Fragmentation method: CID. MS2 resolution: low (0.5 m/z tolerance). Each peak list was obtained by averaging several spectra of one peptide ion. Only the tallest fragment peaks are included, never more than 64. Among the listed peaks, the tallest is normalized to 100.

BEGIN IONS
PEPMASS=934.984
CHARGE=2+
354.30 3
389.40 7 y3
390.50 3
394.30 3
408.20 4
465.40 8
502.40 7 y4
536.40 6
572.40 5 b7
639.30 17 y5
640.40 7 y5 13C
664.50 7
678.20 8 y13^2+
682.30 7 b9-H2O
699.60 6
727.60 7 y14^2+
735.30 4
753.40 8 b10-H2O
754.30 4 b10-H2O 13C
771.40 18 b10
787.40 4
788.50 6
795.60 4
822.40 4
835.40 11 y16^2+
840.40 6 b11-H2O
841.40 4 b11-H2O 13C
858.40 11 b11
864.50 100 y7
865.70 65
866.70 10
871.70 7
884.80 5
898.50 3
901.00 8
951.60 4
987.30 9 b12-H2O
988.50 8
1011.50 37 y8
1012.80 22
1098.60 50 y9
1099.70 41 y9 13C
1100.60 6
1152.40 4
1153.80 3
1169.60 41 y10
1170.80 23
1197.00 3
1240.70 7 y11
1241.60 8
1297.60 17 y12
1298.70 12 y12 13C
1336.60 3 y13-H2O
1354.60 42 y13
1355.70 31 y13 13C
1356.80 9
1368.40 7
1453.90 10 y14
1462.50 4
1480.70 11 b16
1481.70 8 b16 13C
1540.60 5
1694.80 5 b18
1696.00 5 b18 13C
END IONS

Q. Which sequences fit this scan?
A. GAAESVGGAASFPQHITLR
Match probability: 99%

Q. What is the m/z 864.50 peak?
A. Identity of m/z 864.50: y7 - the last 7 residues (PQHITLR), charge 1+.